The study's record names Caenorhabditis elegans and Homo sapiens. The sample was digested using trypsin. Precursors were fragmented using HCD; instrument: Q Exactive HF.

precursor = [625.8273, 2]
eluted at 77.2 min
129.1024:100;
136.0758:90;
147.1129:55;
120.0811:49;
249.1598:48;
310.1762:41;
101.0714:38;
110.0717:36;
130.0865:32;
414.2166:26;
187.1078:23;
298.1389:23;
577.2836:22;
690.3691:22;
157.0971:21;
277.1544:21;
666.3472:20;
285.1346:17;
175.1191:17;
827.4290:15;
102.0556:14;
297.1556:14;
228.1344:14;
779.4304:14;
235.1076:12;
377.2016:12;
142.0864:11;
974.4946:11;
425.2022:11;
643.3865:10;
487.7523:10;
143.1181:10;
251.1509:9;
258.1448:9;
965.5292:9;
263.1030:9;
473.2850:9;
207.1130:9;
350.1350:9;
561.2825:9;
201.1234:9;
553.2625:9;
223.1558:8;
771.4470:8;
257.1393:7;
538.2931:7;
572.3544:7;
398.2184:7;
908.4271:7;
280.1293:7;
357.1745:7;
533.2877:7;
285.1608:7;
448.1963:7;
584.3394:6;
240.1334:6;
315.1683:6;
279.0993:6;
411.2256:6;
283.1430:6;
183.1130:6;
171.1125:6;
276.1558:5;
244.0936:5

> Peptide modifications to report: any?
No modifications to list.

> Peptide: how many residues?
The peptide is 10 residues long.

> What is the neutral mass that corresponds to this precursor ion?
It comes to 1249.640 Da, via (m/z − 1.00728) × 2.

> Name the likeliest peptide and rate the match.
LYFHIAETEK
Assignment confidence: 0.99

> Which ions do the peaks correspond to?
147.1129	y1
276.1558	y2
377.2016	y3
577.2836	y5
690.3691	y6
827.4290	y7
414.2166	y7(2+)
974.4946	y8
487.7523	y8(2+)
277.1544	b2
561.2825	b4
129.1024	y1-H2O
130.0865	y1-NH3
258.1448	y2-H2O
249.1598	a2
533.2877	a4
223.1558	int HI-CO
251.1509	int HI
257.1393	int FH-CO
285.1346	int FH
398.2184	int FHI
448.1963	int YFH
102.0556	imm(E)
110.0717	imm(H)
120.0811	imm(F)
136.0758	imm(Y)